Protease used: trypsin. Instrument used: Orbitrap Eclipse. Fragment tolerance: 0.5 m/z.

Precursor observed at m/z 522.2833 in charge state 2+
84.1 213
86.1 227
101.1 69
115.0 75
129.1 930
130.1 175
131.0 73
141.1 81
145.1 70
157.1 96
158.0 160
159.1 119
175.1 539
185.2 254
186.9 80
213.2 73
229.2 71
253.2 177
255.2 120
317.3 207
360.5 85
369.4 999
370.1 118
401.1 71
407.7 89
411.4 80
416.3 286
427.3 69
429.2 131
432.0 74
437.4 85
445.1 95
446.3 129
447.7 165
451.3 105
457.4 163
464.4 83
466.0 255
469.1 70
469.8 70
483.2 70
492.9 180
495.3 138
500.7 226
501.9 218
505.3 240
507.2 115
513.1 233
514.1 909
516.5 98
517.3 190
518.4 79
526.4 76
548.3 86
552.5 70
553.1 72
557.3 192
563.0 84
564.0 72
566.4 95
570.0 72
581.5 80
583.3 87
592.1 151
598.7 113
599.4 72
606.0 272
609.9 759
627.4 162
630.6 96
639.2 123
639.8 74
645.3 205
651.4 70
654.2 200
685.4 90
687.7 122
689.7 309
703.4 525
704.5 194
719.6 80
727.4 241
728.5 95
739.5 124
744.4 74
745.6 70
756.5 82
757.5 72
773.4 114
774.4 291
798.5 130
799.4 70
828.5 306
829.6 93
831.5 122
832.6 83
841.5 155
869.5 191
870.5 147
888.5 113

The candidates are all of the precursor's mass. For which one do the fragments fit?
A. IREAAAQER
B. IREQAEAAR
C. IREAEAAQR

Selected: B, IREQAEAAR.

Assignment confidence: high
Ion assignments:
y1 175.1
y3 317.3
y4 446.3
y5 517.3
y6 645.3
y7 774.4
y8++ 466.0
b6 727.4
b7 798.5
b8 869.5
y1-H2O 157.1
y2-NH3 229.2
y4-NH3 429.2
b2-NH3 253.2
parent-NH3++ 514.1
y5 iso1 518.4
b6 iso1 728.5
b7 iso1 799.4